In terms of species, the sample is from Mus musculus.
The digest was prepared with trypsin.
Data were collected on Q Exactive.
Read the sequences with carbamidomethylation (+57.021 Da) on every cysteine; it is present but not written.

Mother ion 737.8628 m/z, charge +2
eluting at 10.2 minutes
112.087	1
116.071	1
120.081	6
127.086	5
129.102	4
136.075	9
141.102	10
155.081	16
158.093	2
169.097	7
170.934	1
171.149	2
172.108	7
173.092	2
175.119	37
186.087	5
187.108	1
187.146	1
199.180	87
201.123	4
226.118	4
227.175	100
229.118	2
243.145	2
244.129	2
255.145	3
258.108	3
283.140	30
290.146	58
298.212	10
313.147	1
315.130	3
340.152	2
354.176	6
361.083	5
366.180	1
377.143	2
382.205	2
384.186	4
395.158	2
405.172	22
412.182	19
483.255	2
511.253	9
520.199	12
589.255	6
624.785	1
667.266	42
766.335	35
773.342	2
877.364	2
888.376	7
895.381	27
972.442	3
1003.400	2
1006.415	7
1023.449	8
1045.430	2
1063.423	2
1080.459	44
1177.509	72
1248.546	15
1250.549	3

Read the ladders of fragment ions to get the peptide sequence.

The precursor, m/z 737.8628 with charge state 2+, has neutral mass 1473.711 Da.

y ladder as read from the C-terminus, with water plus a proton (19.018) as the base:
y1 175.119: +156.101 = R
y2 290.146: +115.027 = D
y3 405.172: +115.026 = D
y4 520.199: +115.027 = D
y5 667.266: +147.067 = F
y6 766.335: +99.069 = V
y7 895.381: +129.046 = E
y9 1080.459: +185.078 = a gap that fits A + N, or G + Q (order open)
y10 1177.509: +97.050 = P
y11 1248.546: +71.037 = A
Beyond the last y ion, up to the whole peptide (MH+): 226.17 = perhaps L/I + L/I

Take a proton (1.007) as the start and read the b series from the N-terminus:
b2 227.175: +226.168 = perhaps L/I + L/I
b3 298.212: +71.037 = A

Partial sequence: (226.168 Da)AP(185.078 Da)EVFDDDR.

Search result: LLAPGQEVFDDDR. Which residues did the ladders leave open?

226.168: LL, 226.168 by calculation
185.078: GQ, 185.080 by calculation
The whole peptide comes to 1473.710 Da, against 1473.711 measured.

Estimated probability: 0.99
Annotated peaks: 112.087 = Imm-R-17, 120.081 = Imm-F, 127.086 = int PG-28, 141.102 = int AP-28, 155.081 = int PG, 158.093 = y1-17, 169.097 = int AP, 175.119 = y1, 186.087 = int GQ, 199.180 = a2, 201.123 = int EV-28, 226.118 = int APG, 227.175 = b2, 229.118 = int EV, 258.108 = int QE, 283.140 = int PGQ, 290.146 = y2, 298.212 = b3, 315.130 = int GQE, 354.176 = int APGQ, 405.172 = y3, 412.182 = int PGQE, 511.253 = int PGQEV, 520.199 = y4, 589.255 = y10^2, 667.266 = y5, 766.335 = y6, 877.364 = y7-18, 895.381 = y7, 1006.415 = y8-17, 1063.423 = y9-17, 1080.459 = y9, 1177.509 = y10, 1248.546 = y11